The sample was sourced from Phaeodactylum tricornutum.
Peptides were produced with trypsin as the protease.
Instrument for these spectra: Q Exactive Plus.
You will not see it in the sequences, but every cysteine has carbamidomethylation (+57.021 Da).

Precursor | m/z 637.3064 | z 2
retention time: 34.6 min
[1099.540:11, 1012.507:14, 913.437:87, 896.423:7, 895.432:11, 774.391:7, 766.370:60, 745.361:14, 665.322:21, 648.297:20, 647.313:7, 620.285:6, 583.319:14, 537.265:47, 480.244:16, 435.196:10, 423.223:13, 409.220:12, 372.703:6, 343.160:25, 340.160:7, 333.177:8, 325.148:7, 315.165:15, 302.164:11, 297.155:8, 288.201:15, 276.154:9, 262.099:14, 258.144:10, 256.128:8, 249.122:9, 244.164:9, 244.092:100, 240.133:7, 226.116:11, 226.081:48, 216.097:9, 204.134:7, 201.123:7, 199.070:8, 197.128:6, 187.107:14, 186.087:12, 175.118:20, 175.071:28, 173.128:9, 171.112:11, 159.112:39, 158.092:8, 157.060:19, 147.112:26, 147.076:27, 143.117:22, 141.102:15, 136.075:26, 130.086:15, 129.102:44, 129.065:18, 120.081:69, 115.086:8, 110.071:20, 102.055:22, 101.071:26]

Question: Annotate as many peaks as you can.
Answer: 147.112 (y1 +K) | 276.154 (y2 +E) | 423.223 (y3 +F) | 480.244 (y4 +G) | 537.265 (y5 +G) | 665.322 (y6 +Q) | 766.370 (y7 +T) | 913.437 (y8 +F) | 1012.507 (y9 +V) | 1099.540 (y10 +S) | 175.071 (b2 +SS) | 262.099 (b3 +S) | 129.102 (y1-H2O) | 130.086 (y1-NH3) | 258.144 (y2-H2O) | 647.313 (y6-H2O) | 648.297 (y6-NH3) | 895.432 (y8-H2O) | 157.060 (b2-H2O) | 244.092 (b3-H2O) | 343.160 (b4-H2O) | 147.076 (a2) | 158.092 (internal-QG-CO) | 159.112 (internal-SV-CO) | 186.087 (internal-QG) | 187.107 (internal-SV) | 249.122 (internal-FT) | 101.071 (immonium Q) | 102.055 (immonium E) | 120.081 (immonium F)

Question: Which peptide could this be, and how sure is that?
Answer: SSSVFTQGGFEK
Posterior probability: 0.99
Lower-ranked matches: nothing close